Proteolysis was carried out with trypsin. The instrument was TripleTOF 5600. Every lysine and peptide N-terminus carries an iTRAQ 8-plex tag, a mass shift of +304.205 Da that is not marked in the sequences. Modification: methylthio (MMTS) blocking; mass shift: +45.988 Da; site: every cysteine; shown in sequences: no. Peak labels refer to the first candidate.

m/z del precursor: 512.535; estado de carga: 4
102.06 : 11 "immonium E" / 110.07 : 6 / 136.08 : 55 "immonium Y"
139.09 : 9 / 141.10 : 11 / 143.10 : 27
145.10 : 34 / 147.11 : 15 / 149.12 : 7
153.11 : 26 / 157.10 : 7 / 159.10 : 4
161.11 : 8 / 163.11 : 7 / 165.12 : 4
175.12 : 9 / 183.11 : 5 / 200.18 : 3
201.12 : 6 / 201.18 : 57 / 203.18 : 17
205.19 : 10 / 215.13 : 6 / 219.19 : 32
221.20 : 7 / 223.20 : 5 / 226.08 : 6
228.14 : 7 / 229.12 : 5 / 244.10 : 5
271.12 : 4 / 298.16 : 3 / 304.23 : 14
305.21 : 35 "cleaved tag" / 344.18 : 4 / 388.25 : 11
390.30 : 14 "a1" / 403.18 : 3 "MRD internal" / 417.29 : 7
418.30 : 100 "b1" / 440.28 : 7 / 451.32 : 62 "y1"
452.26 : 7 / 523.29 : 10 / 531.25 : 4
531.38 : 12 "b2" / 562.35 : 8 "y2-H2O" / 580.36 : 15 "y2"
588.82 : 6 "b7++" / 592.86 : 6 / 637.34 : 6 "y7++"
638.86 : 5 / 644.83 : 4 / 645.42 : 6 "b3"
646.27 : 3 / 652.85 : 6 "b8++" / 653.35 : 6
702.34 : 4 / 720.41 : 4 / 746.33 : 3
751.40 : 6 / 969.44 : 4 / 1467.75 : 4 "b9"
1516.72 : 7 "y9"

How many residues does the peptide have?
A total of 11 residues.

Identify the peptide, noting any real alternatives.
{"ILNEMRDQYEK": "secure"}